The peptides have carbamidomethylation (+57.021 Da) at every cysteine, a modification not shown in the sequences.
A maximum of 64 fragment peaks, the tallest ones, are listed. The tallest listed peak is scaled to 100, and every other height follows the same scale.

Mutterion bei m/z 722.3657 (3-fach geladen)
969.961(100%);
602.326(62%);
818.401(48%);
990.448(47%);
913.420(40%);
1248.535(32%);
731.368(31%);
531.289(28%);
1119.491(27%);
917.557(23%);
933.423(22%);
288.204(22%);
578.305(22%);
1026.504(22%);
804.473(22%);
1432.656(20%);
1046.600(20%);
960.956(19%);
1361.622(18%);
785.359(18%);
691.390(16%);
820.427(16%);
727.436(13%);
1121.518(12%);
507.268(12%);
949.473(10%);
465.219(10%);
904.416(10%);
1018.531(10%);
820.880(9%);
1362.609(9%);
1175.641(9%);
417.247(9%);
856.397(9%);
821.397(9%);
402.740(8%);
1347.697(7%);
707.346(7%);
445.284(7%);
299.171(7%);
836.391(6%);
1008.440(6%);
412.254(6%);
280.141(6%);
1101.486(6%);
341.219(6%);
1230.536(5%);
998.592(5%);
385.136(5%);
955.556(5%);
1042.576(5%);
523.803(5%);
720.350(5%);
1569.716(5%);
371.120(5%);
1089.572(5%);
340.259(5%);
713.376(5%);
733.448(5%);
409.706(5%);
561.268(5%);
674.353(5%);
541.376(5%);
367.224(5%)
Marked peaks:
280.141 internal-AAH
288.204 y2
299.171 internal-INA
340.259 b3
341.219 internal-LIN
367.224 b7++
402.740 b8++
409.706 y7++
412.254 internal-LINA
417.247 y3
523.803 b10++
531.289 y4
602.326 y5
674.353 b13++
731.368 y6
785.359 y14++
804.473 b8
818.401 y7
820.880 y15++
856.397 y16++
904.416 y17-H2O++
913.420 y17++
917.557 b9
933.423 y8
960.956 y18-H2O++
969.961 y18++
990.448 y9
1026.504 y19++
1046.600 b10
1101.486 y10-H2O
1119.491 y10
1175.641 b11
1248.535 y11
1347.697 b13
1361.622 y12
1432.656 y13
1569.716 y14
ID: LLINAAHAIEEGDSEANEIR
Conf.: 99%
Lower-ranked matches: none found
Matched intensity: 77% | Species: Myxococcus xanthus | Termini: one end was not made by the enzyme | Order taken from the database: I19-R20

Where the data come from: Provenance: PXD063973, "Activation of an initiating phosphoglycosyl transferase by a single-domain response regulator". Sample species: Myxococcus xanthus DK 1622. The sample was digested using trypsin. Fragmentation was carried out by HCD, with Orbitrap Exploris 480 as the instrument.